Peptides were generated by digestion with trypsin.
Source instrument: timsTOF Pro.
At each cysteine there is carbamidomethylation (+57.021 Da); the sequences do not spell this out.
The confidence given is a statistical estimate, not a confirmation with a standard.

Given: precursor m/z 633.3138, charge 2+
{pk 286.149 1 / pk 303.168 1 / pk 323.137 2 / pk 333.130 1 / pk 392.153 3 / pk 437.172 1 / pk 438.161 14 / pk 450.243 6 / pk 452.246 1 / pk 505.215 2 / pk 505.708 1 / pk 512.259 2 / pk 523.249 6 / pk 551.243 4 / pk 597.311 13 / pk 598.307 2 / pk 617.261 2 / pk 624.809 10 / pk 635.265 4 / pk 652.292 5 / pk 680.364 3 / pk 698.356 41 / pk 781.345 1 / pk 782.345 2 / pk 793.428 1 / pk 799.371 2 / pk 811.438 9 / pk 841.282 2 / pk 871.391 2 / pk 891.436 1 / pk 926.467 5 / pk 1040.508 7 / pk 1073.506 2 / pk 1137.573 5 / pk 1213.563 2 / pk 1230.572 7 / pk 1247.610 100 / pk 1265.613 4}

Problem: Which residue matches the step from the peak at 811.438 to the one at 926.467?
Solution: A gap of 115.029 fits aspartate (D), residue mass 115.027.

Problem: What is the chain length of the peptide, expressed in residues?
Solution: Its length is 10 residues.

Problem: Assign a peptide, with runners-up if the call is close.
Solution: QPNDITFFQR
Assignment confidence: high

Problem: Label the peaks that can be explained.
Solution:
286.15 → y_2-NH3
437.17 → b_4-H2O
438.16 → b_4-NH3
450.24 → y_3
551.24 → b_5-NH3
597.31 → y_4
652.29 → b_6-NH3
698.36 → y_5
793.43 → y_6-H2O
811.44 → y_6
926.47 → y_7
1040.51 → y_8
1073.51 → b_9-H2O
1265.61 → p